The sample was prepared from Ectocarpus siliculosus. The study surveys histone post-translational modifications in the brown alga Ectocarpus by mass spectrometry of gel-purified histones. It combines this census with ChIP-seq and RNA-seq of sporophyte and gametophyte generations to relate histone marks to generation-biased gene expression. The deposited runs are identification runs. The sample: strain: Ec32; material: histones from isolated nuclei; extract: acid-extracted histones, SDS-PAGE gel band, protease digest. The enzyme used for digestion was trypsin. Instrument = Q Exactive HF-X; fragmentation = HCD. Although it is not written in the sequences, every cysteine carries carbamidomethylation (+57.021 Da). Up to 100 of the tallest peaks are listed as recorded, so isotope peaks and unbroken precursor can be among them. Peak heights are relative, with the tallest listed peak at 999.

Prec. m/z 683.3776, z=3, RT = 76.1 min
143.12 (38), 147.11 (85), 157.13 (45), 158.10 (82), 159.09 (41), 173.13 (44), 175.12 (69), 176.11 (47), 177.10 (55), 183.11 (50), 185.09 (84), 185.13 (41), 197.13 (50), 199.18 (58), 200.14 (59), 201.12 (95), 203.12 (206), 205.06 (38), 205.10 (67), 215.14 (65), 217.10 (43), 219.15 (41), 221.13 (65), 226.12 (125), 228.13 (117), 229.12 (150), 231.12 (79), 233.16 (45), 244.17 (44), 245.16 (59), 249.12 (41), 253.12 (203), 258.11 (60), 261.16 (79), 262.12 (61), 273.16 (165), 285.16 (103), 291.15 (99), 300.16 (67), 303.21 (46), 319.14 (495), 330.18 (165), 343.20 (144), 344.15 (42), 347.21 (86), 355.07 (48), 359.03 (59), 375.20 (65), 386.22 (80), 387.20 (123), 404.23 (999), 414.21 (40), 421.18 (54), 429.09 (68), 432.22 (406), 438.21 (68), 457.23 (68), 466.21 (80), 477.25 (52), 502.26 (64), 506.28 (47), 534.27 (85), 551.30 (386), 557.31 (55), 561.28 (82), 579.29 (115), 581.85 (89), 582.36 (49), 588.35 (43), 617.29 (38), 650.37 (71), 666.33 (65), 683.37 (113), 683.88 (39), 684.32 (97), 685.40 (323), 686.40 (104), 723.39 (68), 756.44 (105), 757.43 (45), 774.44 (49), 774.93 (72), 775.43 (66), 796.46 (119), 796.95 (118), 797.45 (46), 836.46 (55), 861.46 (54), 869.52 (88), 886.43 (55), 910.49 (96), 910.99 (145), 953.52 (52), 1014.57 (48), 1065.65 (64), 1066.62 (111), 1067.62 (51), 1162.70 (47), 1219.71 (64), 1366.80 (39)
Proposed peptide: LDLDPQFGPPVLAPAVDRK
Match probability: 0.99
Mods: none | Error: +0.4 ppm | Cleavages seen: 12 of 18 | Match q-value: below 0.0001 | Source protein: Glutaredoxin 2 (Esi_0256_0009, D7FTR2) | Location: 91-109 | Taxon: Ectocarpus siliculosus | Observed mass: 2047.111 Da
Peaks accounted for: 147.11 [y1], 201.12 [a2], 229.12 [b2], 303.21 [y2], 343.20 [y6++], 457.23 [b4], 581.85 [y11++], 582.36 [y11++ isotope], 588.35 [y5], 685.40 [y6], 686.40 [y6 isotope], 756.44 [y7], 757.43 [y7 isotope], 796.46 [y15++], 796.95 [y15++ isotope], 797.45 [y15++ 2nd isotope], 869.52 [y8], 886.43 [b8], 910.49 [y17++], 910.99 [y17++ isotope], 1065.65 [y10], 1162.70 [y11], 1219.71 [y12], 1366.80 [y13]